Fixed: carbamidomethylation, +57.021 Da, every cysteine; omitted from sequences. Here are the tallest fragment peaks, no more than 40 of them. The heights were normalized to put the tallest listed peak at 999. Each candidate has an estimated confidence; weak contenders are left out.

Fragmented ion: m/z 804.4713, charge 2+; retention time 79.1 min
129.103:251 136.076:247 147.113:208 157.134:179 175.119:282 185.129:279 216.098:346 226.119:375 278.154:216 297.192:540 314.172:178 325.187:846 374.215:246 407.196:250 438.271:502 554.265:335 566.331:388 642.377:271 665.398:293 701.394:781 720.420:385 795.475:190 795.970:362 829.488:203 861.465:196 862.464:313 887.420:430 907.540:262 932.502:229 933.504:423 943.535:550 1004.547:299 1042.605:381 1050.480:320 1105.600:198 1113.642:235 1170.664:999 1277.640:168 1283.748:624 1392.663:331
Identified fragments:
| m/z | ion |
|---|---|
| 175.119 | y1 |
| 701.394 | y7 |
| 829.488 | y8 |
| 943.535 | y9 |
| 1042.605 | y10 |
| 1113.642 | y11 |
| 1170.664 | y12 |
| 1283.748 | y13 |
| 642.377 | y13++ |
| 720.420 | y15++ |
| 226.119 | b3 |
| 325.187 | b4 |
| 438.271 | b5 |
| 566.331 | b7 |
| 665.398 | b8 |
| 907.540 | b10 |
| 297.192 | a4 |
ID: PAGVLGAVNKPLSATGR (prob. 0.99)
Modifications: none
Molecular formula: C70H122N22O21
Theoretical neutral mass: 1606.9155 Da
Mass error: +7.8 ppm
Intensity explained: 56%
Bonds covered: 10 of 16
Stretches of unproven order: P1-A2, P11-G16

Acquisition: Sample species: Homo sapiens. Sample conditions: material: glioblastoma cell line cells. MS/MS fragmentation: HCD.